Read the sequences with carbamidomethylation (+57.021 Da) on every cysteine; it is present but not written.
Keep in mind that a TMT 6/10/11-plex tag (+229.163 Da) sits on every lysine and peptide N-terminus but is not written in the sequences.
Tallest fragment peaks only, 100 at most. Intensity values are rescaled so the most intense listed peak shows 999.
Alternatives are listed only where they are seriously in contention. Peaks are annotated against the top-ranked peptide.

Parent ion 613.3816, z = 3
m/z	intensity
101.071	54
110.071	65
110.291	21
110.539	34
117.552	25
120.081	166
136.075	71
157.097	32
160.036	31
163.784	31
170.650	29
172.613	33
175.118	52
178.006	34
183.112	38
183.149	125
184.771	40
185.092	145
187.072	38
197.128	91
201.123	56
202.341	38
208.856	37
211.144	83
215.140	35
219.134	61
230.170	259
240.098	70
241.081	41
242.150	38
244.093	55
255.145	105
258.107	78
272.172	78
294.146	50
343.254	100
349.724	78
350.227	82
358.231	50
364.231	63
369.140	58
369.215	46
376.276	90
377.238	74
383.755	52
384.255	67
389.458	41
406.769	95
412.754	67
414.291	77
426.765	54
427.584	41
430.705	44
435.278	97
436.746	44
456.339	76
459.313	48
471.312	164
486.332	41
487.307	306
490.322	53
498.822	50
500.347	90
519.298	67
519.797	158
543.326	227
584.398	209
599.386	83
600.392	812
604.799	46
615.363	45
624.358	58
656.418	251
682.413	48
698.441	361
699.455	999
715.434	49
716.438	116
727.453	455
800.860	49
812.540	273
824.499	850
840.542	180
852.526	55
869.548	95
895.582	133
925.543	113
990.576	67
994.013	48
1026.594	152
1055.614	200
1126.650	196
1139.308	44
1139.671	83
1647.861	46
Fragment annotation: 175.118 (y1) | 272.172 (y2) | 543.326 (y5) | 727.453 (y7) | 364.231 (y7^2) | 824.499 (y8) | 412.754 (y8^2) | 925.543 (y9) | 1026.594 (y10) | 1139.671 (y11) | 487.307 (b3) | 600.392 (b4) | 699.455 (b5) | 812.540 (b6) | 255.145 (y2-17) | 895.582 (b7-18) | 459.313 (a3) | 183.112 (internal-SL-18) | 183.149 (internal-PL-28) | 197.128 (internal-LT-18) | 201.123 (internal-SL) | 211.144 (internal-PL) | 215.140 (internal-LT) | 369.215 (internal-PLAS) | 230.170 (whole tag)
Proposed peptide: SGLLVLTTPLASLAPR, probability 0.98
Modified residues: only the fixed ones | Molecular formula: C81[13C]4H149N20[15N]O23 | Share of listed intensity explained: 51% | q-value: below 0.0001 | Protein match: BHLH domain-containing protein (COASY, A0ABI7X255) | Residues: 6-21 | Stretches of unproven order: S1-L3, L10-A11, S12-A14

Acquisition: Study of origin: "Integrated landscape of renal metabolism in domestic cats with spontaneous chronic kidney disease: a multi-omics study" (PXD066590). Derived from Felis catus. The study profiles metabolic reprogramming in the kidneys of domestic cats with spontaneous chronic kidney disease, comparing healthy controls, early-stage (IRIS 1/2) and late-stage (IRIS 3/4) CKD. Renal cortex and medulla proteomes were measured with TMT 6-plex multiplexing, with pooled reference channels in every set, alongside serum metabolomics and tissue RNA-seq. Recorded for this sample: material: kidney medulla. The digesting enzyme was trypsin. Measurements were performed with Orbitrap Fusion Lumos as the instrument.